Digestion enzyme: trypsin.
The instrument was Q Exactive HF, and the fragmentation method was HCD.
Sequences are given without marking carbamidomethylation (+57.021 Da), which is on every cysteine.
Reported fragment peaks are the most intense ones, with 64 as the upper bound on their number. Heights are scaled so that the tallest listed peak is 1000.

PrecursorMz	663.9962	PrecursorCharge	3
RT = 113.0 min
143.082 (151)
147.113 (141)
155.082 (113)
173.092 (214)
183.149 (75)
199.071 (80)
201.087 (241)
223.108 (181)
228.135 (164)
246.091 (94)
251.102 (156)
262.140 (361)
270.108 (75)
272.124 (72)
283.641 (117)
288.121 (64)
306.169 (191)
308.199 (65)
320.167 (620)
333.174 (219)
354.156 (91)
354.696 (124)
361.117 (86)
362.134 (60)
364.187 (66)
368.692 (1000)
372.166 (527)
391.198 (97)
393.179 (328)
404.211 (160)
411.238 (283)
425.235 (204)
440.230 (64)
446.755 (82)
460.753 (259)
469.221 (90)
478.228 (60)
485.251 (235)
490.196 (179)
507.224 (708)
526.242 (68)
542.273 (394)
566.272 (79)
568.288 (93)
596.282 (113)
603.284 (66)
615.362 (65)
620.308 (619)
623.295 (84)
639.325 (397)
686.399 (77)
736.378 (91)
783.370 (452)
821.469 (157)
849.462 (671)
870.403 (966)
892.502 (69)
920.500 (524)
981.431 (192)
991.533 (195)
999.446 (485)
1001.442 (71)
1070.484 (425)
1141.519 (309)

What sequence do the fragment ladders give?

Charge 3+ and m/z 663.9962 put the neutral mass of the precursor at 1988.967 Da.

y ions read from the C-terminal end; the starting point is water plus a proton (19.018):
y1 147.113: +128.095 = K
y2 262.140: +115.027 = D
y3 393.179: +131.039 = M
y4 507.224: +114.045 = N
y5 620.308: +113.084 = L/I
y6 783.370: +163.062 = Y
y7 870.403: +87.033 = S
y8 999.446: +129.043 = E
y9 1070.484: +71.038 = A
y10 1141.519: +71.035 = A
End of the y ladder to MH+: 848.46 = residues not identified by this step

b ladder from the N-terminus, baseline proton = 1.007:
b(n) 372.166: +371.159 = residues not identified by this step
b(n) 485.251: +113.085 = L/I
b(n) 542.273: +57.022 = G
b(n) 639.325: +97.052 = P
b(n) 736.378: +97.053 = P
b(n) 849.462: +113.084 = L/I
b(n) 920.500: +71.038 = A
b(n) 991.533: +71.033 = A

So far the sequence reads {371.159}LGPPLAAESYLNMDK, with masses in place of the unread parts. Leu and Ile weigh the same, so both are written L.

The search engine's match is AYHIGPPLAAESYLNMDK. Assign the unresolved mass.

Gap 371.159 -> AYH (371.159)
The peptide's calculated mass is 1988.967 Da.

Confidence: very strong
Ions assigned: [(368.692, "b7 2+"), (870.403, "y7"), (507.224, "y4"), (849.462, "b8"), (320.167, "b6 2+"), (620.308, "y5"), (372.166, "b3"), (920.500, "b9"), (999.446, "y8"), (783.370, "y6"), (1070.484, "y9"), (639.325, "b6"), (542.273, "b5"), (262.140, "y2"), (393.179, "y3"), (1141.519, "y10"), (460.753, "b9 2+"), (201.087, "internal AE"), (485.251, "b4"), (173.092, "internal AE-CO"), (425.235, "b8 2+"), (991.533, "b10"), (981.431, "y8-H2O"), (223.108, "internal SY-CO"), (490.196, "y4-NH3"), (228.135, "internal LN"), (821.469, "a8"), (251.102, "internal SY"), (143.082, "internal AA"), (147.113, "y1"), (155.082, "internal GP"), (391.198, "internal YLN"), (246.091, "internal NM"), (354.156, "b3-H2O"), (736.378, "b7"), (361.117, "internal NMD"), (270.108, "internal AES-H2O"), (272.124, "internal AAE"), (892.502, "a9"), (603.284, "y5-NH3"), (364.187, "internal SYL"), (308.199, "internal PPL"), (288.121, "internal AES"), (478.228, "internal SYLN")]